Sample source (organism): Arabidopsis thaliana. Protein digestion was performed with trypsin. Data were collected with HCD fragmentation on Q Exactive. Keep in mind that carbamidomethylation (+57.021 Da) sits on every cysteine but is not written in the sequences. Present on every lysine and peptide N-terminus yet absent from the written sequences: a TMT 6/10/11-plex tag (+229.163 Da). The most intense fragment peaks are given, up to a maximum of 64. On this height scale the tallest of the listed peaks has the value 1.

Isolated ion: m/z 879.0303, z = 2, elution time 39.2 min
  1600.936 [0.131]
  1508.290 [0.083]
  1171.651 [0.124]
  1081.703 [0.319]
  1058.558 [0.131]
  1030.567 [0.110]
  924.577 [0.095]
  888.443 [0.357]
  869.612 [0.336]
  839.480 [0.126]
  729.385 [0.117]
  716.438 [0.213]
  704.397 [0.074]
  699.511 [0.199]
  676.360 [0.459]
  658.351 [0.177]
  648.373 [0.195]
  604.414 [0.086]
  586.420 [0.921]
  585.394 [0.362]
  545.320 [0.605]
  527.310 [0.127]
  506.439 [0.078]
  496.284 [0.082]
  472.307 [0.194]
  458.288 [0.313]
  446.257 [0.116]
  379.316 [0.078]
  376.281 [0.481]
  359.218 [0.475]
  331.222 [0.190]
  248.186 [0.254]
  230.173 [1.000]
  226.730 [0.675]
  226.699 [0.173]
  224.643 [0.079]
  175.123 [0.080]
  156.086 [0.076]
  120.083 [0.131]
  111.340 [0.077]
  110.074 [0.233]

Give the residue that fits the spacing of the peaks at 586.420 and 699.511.
The residue mass of leucine or isoleucine (L/I) is 113.084, which matches the gap of 113.091.

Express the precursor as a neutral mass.
Applying (m/z − 1.00728) × 2 yields 1756.046 Da.

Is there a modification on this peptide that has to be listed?
Yep: deamidation on N6.

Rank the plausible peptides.
EVSMPN(deam)GLLPLK (prob. 99%)

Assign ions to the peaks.
376.281 (y1) | 586.420 (y3) | 699.511 (y4) | 869.612 (y6) | 1081.703 (y8) | 359.218 (b1) | 458.288 (b2) | 545.320 (b3) | 676.360 (b4) | 888.443 (b6) | 1058.558 (b8) | 1171.651 (b9) | 527.310 (b3-H2O) | 658.351 (b4-H2O) | 331.222 (a1) | 648.373 (a4) | 1030.567 (a8) | 496.284 (internal PN(deam)GLL) | 230.173 (cleaved tag)

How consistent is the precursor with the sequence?
Theoretical m/z = 879.0178, thus error = +14.2 ppm.

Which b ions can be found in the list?
b1, b2, b3, b4, b6, b8 and b9.

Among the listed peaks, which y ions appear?
y1, y3, y4, y6 and y8.